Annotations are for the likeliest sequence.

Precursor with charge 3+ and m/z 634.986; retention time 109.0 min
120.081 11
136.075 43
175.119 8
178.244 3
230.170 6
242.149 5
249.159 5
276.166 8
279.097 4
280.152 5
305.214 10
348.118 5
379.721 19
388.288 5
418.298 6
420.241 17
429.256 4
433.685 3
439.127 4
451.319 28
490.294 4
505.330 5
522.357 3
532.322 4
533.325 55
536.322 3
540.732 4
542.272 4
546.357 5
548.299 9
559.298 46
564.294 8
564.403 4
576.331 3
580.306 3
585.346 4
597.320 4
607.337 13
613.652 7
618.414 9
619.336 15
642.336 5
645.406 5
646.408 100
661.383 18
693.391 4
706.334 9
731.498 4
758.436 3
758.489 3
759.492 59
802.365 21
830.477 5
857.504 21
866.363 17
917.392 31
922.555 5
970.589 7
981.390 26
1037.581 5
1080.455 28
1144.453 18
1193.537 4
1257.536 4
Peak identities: 646.408 [b_3] | 759.492 [b_4] | 533.325 [b_2] | 559.298 [y_4] | 136.075 [imm Y] | 917.392 [y_7-CH4SO] | 1080.455 [y_8-CH4SO] | 981.390 [y_7] | 802.365 [y_6-CH4SO] | 1144.453 [y_8] | 866.363 [y_6] | 420.241 [b_1] | 305.214 [whole tag] | 618.414 [a_3] | 706.334 [y_5] | 175.119 [y_1] | 276.166 [y_2] | 613.652 [precursor-CH4SO³⁺] | 505.330 [a_2] | 1037.581 [b_6] | 280.152 [y_4²⁺] | 922.555 [b_5] | 642.336 [y_5-CH4SO] | 1193.537 [y_9-CH4SO] | 279.097 [internal YD] | 542.272 [y_4-NH3] | 1257.536 [y_9] | 731.498 [a_4] | 439.127 [internal YDC(cam)] | 433.685 [y_6²⁺]
Peptide: (tmtpro)-DLLLYDC(cam)M(ox)PWTR - very strong, 99%
Modified residues: a TMTpro tag on the N-terminus, carbamidomethylation on C7 and oxidation on M8 | Molecular formula: C79[13C]7H132N18[15N]2O24S2 | Monoisotopic mass: 1901.9340 Da | Explained intensity: 70% | Bond coverage: 10 of 11 | Species: Homo sapiens | Measured neutral mass: 1901.936 Da

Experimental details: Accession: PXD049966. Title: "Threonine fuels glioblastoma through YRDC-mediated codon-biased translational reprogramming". Sample origin: Homo sapiens. The sample: strain: GSC456; material: glioblastoma stem cells; health: glioblastoma; fraction: 04. The proteins had been digested by trypsin. MS instrument: Orbitrap Fusion Lumos | fragmentation: HCD.